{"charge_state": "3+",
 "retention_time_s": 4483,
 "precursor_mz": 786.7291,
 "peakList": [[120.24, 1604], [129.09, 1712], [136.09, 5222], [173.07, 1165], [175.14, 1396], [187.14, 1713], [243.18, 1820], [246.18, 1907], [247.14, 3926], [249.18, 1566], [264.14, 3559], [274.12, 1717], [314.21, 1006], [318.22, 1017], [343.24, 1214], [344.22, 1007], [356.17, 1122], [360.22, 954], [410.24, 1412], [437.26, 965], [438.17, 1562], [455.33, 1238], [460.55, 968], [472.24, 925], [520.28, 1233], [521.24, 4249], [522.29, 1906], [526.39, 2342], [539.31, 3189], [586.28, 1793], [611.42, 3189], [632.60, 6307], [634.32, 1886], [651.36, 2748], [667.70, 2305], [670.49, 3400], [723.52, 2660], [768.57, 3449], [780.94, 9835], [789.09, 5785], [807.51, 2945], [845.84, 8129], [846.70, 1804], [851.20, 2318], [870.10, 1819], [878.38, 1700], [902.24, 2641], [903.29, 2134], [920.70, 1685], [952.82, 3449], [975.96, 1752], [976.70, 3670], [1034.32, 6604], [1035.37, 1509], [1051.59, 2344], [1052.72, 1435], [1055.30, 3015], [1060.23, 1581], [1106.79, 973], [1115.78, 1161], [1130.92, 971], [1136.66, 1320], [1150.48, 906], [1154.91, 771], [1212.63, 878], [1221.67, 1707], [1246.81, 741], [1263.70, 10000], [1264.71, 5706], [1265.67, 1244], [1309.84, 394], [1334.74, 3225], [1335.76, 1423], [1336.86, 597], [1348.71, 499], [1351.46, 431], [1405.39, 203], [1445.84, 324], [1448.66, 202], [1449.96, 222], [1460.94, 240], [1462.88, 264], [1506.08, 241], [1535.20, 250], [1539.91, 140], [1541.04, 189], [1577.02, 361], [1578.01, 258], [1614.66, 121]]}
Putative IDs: {"QYYTLLNQAPDMLHRFYGK": "very high, 99%"}
Theoretical neutral mass: 2357.1627 Da
Bond coverage: 13 of 18
Protein match: Ras GTPase-activating protein-binding protein 1 (G3BP1, Q13283)
Precursor neutral mass: 2357.165 Da
Order taken from the database: P10-D11, R15-K19
What each peak is:
* 1263.70 = y10+
* 780.94 = parent-H2O+++
* 845.84 = y14++
* 1034.32 = y17++
* 632.60 = y10++
* 789.09 = y13++
* 1264.71 = y10+ isotope
* 136.09 = Imm-Y
* 264.14 = a2+
* 952.82 = y16++
* 670.49 = y5+
* 1334.74 = y11+
* 539.31 = b9-H2O++ or b4-NH3+
* 807.51 = y6+
* 651.36 = b5-H2O+
* 902.24 = y15++
* 1051.59 = y8+
* 526.39 = y8++ or y13+++
* 667.70 = y11++
* 274.12 = b2-H2O+
* 187.14 = y2-NH3+
* 129.09 = y1-H2O+
* 920.70 = y7+
* 120.24 = Imm-F
* 438.17 = b3-NH3+
* 1052.72 = y8+ isotope
* 1335.76 = y11+ isotope
* 455.33 = b3+
* 1115.78 = y18++
* 1106.79 = b18++ or y18-H2O++
* 437.26 = b3-H2O+
* 1577.02 = y13+
* 1445.84 = y12-NH3+
* 1462.88 = y12+
* 1578.01 = y13+ isotope

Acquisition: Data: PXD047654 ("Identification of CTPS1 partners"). Sample source (organism): Homo sapiens. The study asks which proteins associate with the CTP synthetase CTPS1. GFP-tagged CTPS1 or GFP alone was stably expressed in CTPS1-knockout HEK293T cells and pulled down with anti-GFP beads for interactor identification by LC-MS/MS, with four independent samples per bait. Sample details: strain: HEK293T; material: cells; extract: GFP-Trap immunoprecipitate, on-bead tryptic digest. The digest was prepared with trypsin. Peptides were fragmented with HCD and the spectra were recorded on Orbitrap Fusion. MS2 resolution: low (0.5 m/z tolerance).